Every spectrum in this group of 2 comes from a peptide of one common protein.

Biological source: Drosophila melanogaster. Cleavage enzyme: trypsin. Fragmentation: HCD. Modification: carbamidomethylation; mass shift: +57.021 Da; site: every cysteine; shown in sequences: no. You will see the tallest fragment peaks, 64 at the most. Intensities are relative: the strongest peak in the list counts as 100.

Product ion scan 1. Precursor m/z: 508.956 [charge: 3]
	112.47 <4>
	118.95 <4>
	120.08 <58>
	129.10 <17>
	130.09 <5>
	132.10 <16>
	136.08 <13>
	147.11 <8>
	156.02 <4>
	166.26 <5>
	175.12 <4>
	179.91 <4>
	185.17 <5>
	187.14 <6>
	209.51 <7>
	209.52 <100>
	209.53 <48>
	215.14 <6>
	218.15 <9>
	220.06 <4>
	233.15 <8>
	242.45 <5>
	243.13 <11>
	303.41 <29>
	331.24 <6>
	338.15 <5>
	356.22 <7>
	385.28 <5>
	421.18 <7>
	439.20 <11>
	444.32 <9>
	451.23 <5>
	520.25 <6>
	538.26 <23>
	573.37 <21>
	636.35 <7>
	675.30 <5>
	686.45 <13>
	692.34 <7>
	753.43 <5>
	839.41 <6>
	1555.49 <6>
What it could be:
* ETHAVPGFLELLAK (99%)
Peak assignments: y1 at 147.11 | y2 at 218.15 | y3 at 331.24 | y4 at 444.32 | y5 at 573.37 | y6 at 686.45 | b4 at 439.20 | b5 at 538.26 | b7 at 692.34 | b8 at 839.41 | y1-H2O at 129.10 | y1-NH3 at 130.09 | b4-H2O at 421.18 | b5-H2O at 520.25 | internal LEL at 356.22 | imm(F) at 120.08

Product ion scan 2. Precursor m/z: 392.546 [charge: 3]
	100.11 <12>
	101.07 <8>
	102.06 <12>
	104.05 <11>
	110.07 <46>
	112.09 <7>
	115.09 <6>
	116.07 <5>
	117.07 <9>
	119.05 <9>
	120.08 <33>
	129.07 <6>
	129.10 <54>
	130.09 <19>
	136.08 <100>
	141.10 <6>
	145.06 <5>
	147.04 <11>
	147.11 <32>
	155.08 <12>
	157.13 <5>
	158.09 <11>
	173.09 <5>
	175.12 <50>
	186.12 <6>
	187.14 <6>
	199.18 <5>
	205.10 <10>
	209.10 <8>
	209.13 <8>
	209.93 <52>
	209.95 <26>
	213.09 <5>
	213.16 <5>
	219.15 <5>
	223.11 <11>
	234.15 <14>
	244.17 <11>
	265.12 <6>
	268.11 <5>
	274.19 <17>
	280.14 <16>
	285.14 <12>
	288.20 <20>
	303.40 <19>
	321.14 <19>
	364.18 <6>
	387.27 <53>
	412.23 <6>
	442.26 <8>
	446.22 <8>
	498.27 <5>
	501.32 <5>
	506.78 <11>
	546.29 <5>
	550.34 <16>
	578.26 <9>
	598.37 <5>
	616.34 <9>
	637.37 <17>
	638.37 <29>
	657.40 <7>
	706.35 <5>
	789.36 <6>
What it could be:
* YEREPNVLR (99%)
Peak assignments: y1 at 175.12 | y2 at 288.20 | y3 at 387.27 | y4 at 501.32 | y5 at 598.37 | y7^2 at 442.26 | y8^2 at 506.78 | b4 at 578.26 | b6 at 789.36 | y1-NH3 at 158.09 | y8-NH3^2 at 498.27 | a2 at 265.12 | imm(E) at 102.06 | imm(R-NH3) at 112.09 | imm(Y) at 136.08

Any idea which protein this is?
Ribonuclease Z, mitochondrial (RNaseZ, Q8MKW7).

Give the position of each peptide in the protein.
YEREPNVLR (40-48), ETHAVPGFLELLAK (426-439).

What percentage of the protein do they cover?
The peptides cover 23 of the 766 residues, i.e. 3%.